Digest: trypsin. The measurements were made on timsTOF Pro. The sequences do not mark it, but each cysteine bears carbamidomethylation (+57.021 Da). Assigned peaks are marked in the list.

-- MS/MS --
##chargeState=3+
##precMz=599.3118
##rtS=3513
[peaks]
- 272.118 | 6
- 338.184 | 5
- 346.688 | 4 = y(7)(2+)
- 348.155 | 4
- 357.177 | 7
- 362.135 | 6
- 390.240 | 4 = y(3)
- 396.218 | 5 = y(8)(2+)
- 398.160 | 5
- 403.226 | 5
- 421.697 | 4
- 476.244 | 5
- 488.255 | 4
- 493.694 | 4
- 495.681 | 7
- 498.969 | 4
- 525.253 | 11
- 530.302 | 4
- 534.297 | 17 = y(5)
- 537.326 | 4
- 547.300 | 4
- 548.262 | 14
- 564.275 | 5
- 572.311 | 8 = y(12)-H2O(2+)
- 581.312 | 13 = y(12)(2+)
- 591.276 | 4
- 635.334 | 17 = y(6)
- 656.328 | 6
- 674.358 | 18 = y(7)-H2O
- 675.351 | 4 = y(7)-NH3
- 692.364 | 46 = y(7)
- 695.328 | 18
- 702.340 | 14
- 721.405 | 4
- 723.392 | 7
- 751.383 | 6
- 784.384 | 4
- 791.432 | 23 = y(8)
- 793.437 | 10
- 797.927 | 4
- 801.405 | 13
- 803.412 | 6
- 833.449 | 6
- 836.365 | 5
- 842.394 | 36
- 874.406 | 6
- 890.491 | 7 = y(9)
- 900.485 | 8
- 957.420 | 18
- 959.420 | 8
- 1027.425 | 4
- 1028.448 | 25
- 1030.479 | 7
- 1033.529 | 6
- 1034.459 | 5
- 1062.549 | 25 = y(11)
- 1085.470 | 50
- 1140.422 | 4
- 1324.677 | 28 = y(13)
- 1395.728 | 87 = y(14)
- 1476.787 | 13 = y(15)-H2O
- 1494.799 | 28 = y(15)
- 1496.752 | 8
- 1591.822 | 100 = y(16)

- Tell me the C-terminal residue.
  Lysine, written K.

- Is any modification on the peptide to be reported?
  No, there is none to report.

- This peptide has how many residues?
  It has 18 residues.

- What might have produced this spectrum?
  GFPVAYVGDVVGTGSSRK, near certain

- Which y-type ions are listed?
  y3, y5, y6, y7, y8, y9, y11, y12, y13, y14, y15 and y16.

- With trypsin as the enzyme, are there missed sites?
  missed=1; after R17.

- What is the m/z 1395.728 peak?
  You are looking at y(14) at m/z 1395.728, which corresponds to the last 14 residues (AYVGDVVGTGSSRK), charge 1+.